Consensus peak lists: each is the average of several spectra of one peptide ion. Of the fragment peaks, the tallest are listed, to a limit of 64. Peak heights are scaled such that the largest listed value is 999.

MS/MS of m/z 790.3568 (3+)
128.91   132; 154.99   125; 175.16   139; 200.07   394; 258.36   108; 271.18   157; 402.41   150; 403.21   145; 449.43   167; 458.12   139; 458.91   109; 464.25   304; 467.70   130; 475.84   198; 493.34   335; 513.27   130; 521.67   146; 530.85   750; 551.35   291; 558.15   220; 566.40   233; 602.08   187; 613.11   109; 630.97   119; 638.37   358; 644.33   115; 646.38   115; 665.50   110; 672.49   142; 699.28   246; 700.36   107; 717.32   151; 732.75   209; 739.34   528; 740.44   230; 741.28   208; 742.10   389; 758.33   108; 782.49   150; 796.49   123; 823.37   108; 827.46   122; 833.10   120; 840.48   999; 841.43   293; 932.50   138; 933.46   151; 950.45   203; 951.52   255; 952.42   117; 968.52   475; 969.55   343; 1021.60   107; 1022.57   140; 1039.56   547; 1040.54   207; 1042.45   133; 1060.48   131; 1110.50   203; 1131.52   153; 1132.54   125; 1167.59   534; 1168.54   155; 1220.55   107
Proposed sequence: SGGGGSQGEGASAGAAGAAQTTSSSTTR
P(correct): 0.99
Modifications: none
Monoisotopic mass: 2368.0487 Da
Residues the ladder does not order: S1-E9, G10-S12, A13-G14, S25-T27
Marked peaks: y1 at 175.16, y4 at 464.25, b7-H2O at 513.27, b14 2+ at 530.85, y5 at 551.35, b15 2+ at 566.40, b16 2+ at 602.08, y6 at 638.37, y14-H2O 2+ at 646.38, b9-H2O at 699.28, b9-H2O iso1 at 700.36, b9 at 717.32, y7 at 739.34, y7 iso1 at 740.44, y8 at 840.48, y8 iso1 at 841.43, b12 at 932.50, y9-H2O at 950.45, y9-NH3 at 951.52, y9-NH3 iso1 at 952.42, y9 at 968.52, y9 iso1 at 969.55, y10 at 1039.56, y10 iso1 at 1040.54, b14-H2O at 1042.45, b14 at 1060.48, y11 at 1110.50, b15 at 1131.52, b15 iso1 at 1132.54, y12 at 1167.59, y12 iso1 at 1168.54

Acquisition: Sample species: Zea mays. MS/MS fragmentation: HCD. Fragment masses are of low resolution, good to about 0.5 m/z.